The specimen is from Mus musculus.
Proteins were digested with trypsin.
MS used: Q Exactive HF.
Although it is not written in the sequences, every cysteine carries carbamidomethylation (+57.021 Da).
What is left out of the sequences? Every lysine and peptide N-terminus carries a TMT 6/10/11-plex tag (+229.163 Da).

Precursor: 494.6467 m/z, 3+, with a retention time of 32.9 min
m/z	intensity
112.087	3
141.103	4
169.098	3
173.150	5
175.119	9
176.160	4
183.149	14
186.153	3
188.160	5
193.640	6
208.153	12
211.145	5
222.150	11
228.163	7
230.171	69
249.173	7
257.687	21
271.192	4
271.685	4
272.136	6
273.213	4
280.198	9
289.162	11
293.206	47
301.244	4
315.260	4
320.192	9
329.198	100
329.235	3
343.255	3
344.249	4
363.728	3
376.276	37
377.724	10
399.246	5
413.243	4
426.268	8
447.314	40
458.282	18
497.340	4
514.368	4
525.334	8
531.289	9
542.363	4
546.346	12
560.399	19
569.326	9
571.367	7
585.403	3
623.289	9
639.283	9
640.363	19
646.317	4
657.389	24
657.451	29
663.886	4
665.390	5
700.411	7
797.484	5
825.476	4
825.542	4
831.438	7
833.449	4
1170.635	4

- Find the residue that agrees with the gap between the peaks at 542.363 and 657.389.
  The observed gap, 115.026, agrees with the residue mass of aspartate (D), 115.027.

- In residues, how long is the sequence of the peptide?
  It has 10 residues.

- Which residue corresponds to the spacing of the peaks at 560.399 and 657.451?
  Here the gap is 97.052, a match for proline (P) with its residue mass of 97.053.

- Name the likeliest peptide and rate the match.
  RGVDPAPLAK
Match confidence: 99%

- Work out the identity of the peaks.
  y1 (376.276), y2 (447.314), y3 (560.399), y4 (657.451), y6 (825.542), b1(2+) (193.640), b2(2+) (222.150), b3 (542.363), b3(2+) (271.685), b4 (657.389), b4(2+) (329.198), b5(2+) (377.724), b6 (825.476), b6(2+) (413.243), b2-NH3 (426.268), b3-NH3 (525.334), b4-NH3 (640.363), b4-H2O(2+) (320.192), a3 (514.368), a6 (797.484), internal-PA-CO (141.103), internal-PA (169.098), internal-PL-CO (183.149), internal-PL (211.145), imm(R-NH3) (112.087), intact tag (230.171)

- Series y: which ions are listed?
  y1, y2, y3, y4 and y6.

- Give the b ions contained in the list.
  b1, b2, b3, b4, b5 and b6.